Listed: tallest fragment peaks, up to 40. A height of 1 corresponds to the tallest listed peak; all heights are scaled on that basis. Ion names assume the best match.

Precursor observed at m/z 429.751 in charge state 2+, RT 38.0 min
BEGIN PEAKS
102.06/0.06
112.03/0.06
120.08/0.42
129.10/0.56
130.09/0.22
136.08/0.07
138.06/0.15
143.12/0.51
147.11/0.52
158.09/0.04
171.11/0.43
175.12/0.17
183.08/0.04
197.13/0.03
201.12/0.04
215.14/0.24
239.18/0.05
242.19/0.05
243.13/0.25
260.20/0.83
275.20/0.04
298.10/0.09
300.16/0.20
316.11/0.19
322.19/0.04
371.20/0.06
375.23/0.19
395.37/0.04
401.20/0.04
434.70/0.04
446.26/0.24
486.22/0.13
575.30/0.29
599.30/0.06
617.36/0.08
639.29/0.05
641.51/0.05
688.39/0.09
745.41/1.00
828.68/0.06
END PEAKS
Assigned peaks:
| m/z | ion |
|---|---|
| 745.41 | y7 |
| 260.20 | y2 |
| 129.10 | y1-H2O |
| 147.11 | y1 |
| 143.12 | a2 |
| 171.11 | b2 |
| 575.30 | y5 |
| 243.13 | int(LE) |
| 215.14 | int(LE-CO) |
| 446.26 | y4 |
| 130.09 | y1-NH3 |
| 300.16 | int(GLE) |
| 316.11 | int(EAD) |
| 375.23 | y3 |
| 688.39 | y6 |
| 298.10 | int(EAD-H2O) |
| 102.06 | imm. E |
| 242.19 | y2-H2O |
Sequence: LGLEADLK
Confidence: 99%
Elemental formula: C38H67N9O13; Matched intensity: 77%; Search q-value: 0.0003; From protein: Major outer sheath protein (TPE_2758, S5ZXI9); Location: 81-88; Measured neutral mass: 857.487 Da

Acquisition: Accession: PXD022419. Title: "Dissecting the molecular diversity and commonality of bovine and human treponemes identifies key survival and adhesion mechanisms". Sample conditions: organism: Treponema pedis; material: cell pellet. Protease for the digest: trypsin. The spectra were recorded on Q Exactive.